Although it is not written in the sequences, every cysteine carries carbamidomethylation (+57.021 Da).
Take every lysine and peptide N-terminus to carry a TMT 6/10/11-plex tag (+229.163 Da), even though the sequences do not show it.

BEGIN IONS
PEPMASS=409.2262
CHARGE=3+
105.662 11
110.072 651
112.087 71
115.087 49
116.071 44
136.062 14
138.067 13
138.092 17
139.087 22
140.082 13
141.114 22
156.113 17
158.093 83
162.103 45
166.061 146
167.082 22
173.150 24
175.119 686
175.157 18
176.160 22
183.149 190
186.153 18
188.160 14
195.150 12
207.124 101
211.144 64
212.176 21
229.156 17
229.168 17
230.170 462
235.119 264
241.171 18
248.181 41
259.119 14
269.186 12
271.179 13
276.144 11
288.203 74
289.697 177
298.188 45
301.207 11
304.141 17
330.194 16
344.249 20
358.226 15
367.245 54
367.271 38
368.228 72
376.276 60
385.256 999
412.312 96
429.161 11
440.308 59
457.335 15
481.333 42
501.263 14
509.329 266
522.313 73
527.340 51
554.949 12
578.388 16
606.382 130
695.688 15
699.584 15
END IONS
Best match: PLS(ph)PHPIR (0.99)
Chemical formula: C50[13C]4H90N14[15N]O15P
Calculated mass: 1224.6583 Da
Matched intensity: 77%
Backbone bonds with an ion: 6 of 7
Source protein: Protein moonraker (KIAA0753, Q2KHM9)
Location: 824-831
Species: Homo sapiens
Neutral mass: 1224.657 Da
Stretches of unproven order: P1-L2
Labelled peaks: immonium H (110.072) | immonium R-NH3 (112.087) | y(1)-NH3 (158.093) | y(1) (175.119) | int PI-CO (183.149) | y(5)^3 (207.124) | int PI (211.144) | whole tag (230.170) | int PH (235.119) | y(2)-NH3 (271.179) | y(2) (288.203) | y(3)-H2O (367.245) | y(3)-NH3 (368.228) | y(3) (385.256) | a(2) (412.312) | b(2) (440.308) | b(3)-H3PO4 (509.329) | y(4) (522.313) | b(4)-H3PO4 (606.382)

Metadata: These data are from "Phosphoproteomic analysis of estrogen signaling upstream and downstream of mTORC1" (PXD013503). Species: Homo sapiens. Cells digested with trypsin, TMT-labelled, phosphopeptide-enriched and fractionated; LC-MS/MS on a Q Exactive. Sample details: strain: MCF-7; material: cells; mixed conditions: estrogen; estrogen plus rapamycin. Mass spectrometer used: Q Exactive.